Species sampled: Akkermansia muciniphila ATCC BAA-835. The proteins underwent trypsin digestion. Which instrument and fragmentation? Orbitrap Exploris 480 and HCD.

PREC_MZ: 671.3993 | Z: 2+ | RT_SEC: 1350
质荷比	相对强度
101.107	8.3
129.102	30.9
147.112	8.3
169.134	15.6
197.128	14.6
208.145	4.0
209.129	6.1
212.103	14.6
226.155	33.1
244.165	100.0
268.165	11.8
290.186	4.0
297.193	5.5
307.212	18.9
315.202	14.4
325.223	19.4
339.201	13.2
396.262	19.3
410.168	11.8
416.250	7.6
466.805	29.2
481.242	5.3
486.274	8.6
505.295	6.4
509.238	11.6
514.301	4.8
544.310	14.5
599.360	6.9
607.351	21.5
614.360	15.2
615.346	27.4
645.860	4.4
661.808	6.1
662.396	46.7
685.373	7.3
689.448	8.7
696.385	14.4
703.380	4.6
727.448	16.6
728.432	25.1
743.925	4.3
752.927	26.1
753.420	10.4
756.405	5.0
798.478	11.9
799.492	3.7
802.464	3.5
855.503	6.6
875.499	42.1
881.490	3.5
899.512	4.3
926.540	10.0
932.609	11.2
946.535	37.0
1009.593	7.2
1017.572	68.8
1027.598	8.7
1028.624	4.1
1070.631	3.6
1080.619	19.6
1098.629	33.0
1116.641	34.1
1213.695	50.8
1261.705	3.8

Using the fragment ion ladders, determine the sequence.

Neutral mass 1340.784 Da (precursor m/z 671.3993, 2+).

y series, read from the C-terminus, starting from water plus a proton (19.018):
y1 147.112: +128.094 = K
y2 244.165: +97.053 = P
y3 315.202: +71.037 = A
y4 416.250: +101.048 = T
y? 544.310: +128.060 = a gap, perhaps Q, or A + G
y? 615.346: +71.036 = A
y? 728.432: +113.086 = L/I
y? 875.499: +147.067 = F
y? 946.535: +71.036 = A
y? 1017.572: +71.037 = A
y? 1116.641: +99.069 = V
y? 1213.695: +97.054 = P
The last y ion falls 128.10 short of MH+, which corresponds to K

b ions read from the N-terminal end; the starting point is a proton (1.007):
b2 226.155: +225.148 = a gap, perhaps K + P
b3 325.223: +99.068 = V
b4 396.262: +71.039 = A
b6 614.360: +218.098 = a gap, perhaps A + F
b7 727.448: +113.088 = L/I
b8 798.478: +71.030 = A
b9 855.503: +57.025 = G
b10 926.540: +71.037 = A
b11 1027.598: +101.058 = T
b12 1098.629: +71.031 = A
Beyond the last b ion, up to the whole peptide (MH+, less water): 225.15 = a gap, perhaps K + P

Matched peptide: KPVAAFIAGATAPK. Calculated mass: 1340.782 Da. The mass differences alone cannot distinguish L from I.

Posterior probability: 0.99
Identified fragments: 101.107: a1, 129.102: y1-H2O, 147.112: y1, 169.134: internal PV-CO, 197.128: internal PV, 208.145: b2-H2O, 209.129: b2-NH3, 226.155: b2, 244.165: y2, 268.165: internal PVA, 297.193: y3-H2O, 307.212: b3-H2O, 315.202: y3, 325.223: b3, 339.201: internal PVAA, 396.262: b4, 416.250: y4, 486.274: internal PVAAF, 505.295: b11-H2O^2, 514.301: b11^2, 544.310: y6, 607.351: y13^2, 614.360: b6, 615.346: y7, 662.396: parent-H2O^2, 727.448: b7, 728.432: y8, 798.478: b8, 855.503: b9, 875.499: y9, 926.540: b10, 946.535: y10, 1009.593: b11-H2O, 1017.572: y11, 1027.598: b11, 1070.631: a12, 1080.619: b12-H2O, 1098.629: b12, 1116.641: y12, 1213.695: y13